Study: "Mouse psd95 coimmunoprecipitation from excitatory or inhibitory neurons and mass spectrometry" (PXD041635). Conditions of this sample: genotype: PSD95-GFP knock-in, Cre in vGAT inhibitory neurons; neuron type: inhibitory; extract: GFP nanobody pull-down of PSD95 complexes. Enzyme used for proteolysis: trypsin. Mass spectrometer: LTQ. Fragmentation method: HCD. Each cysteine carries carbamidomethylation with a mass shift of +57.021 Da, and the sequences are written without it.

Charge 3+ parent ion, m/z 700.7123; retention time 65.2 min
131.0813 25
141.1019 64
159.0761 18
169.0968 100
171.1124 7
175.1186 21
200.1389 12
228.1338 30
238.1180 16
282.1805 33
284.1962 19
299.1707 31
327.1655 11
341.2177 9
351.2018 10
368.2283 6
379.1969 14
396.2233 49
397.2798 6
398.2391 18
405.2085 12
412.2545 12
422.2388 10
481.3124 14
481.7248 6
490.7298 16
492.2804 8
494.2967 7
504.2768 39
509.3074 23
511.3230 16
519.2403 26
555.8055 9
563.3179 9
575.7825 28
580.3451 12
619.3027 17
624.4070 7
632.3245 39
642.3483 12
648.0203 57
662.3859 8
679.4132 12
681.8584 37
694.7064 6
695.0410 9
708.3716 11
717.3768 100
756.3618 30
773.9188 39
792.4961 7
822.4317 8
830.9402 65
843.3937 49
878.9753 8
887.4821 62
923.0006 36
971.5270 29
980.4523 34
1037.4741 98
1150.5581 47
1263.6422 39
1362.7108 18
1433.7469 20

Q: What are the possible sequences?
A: GTPALNIAVLLGHSHDVTER (almost certain)

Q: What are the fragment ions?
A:
175.1186  y1
405.2085  y3
504.2768  y4
619.3027  y5
756.3618  y6
843.3937  y7
980.4523  y8
490.7298  y8 2+
1037.4741  y9
519.2403  y9 2+
1150.5581  y10
575.7825  y10 2+
1263.6422  y11
632.3245  y11 2+
1362.7108  y12
681.8584  y12 2+
1433.7469  y13
717.3768  y13 2+
773.9188  y14 2+
830.9402  y15 2+
887.4821  y16 2+
923.0006  y17 2+
971.5270  y18 2+
648.0203  y18 3+
159.0761  b2
327.1655  b4
481.7248  y8-H2O 2+
708.3716  y13-H2O 2+
822.4317  y15-NH3 2+
878.9753  y16-NH3 2+
238.1180  b3-H2O
422.2388  b5-H2O
131.0813  a2
228.1338  a3
299.1707  a4
694.7064  precursor-H2O 3+
695.0410  precursor-NH3 3+
141.1019  internal PA-CO
169.0968  internal PA
171.1124  internal AV
282.1805  internal PAL
284.1962  internal IAV
341.2177  internal LNI
396.2233  internal PALN
397.2798  internal IAVL
398.2391  internal NIAV
412.2545  internal ALNI
509.3074  internal PALNI
580.3451  internal PALNIA